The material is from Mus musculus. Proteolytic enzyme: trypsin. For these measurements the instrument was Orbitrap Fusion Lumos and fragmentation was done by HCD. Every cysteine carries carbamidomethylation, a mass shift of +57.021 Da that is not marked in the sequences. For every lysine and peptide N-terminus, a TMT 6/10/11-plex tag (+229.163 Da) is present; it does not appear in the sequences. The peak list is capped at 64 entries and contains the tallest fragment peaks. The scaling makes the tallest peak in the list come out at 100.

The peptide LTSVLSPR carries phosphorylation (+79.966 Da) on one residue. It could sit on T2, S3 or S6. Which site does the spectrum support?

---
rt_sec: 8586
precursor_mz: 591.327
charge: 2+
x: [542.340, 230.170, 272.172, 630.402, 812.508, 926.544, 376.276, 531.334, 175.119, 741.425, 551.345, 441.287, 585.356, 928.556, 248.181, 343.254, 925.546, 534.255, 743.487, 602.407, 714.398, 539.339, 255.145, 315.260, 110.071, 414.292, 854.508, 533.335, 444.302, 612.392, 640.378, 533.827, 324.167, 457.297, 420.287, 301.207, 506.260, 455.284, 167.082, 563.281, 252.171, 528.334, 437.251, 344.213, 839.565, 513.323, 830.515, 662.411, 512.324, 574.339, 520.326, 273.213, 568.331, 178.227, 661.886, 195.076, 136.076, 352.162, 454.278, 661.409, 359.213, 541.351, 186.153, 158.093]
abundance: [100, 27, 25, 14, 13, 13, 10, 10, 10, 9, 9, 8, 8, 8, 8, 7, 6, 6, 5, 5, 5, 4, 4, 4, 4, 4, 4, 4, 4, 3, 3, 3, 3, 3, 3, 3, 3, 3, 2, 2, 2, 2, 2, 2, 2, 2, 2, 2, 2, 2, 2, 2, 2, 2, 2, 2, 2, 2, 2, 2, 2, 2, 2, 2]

The modification must be on S6, not on S3, to fit b3+ at 531.334, b4+ at 630.402 and b5+ at 743.487. b3+ at 531.334, b4+ at 630.402 and b5+ at 743.487 can be explained by S6 but not by T2. Assigned site S6: LTSVLS[+79.9663]PR.

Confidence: firm
Peak annotations: 158.093 [y1-NH3+] | 175.119 [y1+] | 230.170 [cleaved tag] | 255.145 [y2-NH3+] | 272.172 [y2+] | 315.260 [a1+] | 343.254 [b1+] | 444.302 [b2+] | 454.278 [y4-H3PO4+] | 513.323 [b3-H2O+] | 531.334 [b3+] | 542.340 [parent-H3PO4++] | 602.407 [a4+] | 612.392 [b4-H2O+] | 630.402 [b4+] | 640.378 [y6-H3PO4+] | 741.425 [y7-H3PO4+] | 743.487 [b5+] | 812.508 [b6-H3PO4+]